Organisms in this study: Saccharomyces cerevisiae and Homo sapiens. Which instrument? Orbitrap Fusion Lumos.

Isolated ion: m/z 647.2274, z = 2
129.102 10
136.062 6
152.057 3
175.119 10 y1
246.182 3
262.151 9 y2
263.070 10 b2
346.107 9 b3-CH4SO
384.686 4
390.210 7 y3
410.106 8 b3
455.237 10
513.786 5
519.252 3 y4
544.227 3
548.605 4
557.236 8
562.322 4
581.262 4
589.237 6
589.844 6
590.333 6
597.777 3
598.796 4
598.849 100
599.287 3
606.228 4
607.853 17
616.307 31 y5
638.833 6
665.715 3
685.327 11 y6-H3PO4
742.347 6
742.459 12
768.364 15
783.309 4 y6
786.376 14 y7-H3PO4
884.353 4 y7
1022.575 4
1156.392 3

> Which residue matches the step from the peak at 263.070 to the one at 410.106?
The match is methionine (M) with oxidation: gap 147.036, residue mass 147.035.

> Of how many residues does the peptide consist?
10 residues.

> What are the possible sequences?
M(ox)DM(ox)TS(ph)PEQSR
Confidence: 0.99

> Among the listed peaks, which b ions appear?
b2 and b3.

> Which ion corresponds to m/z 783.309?
m/z 783.309: y6, the last 6 residues (SPEQSR), charge 1+.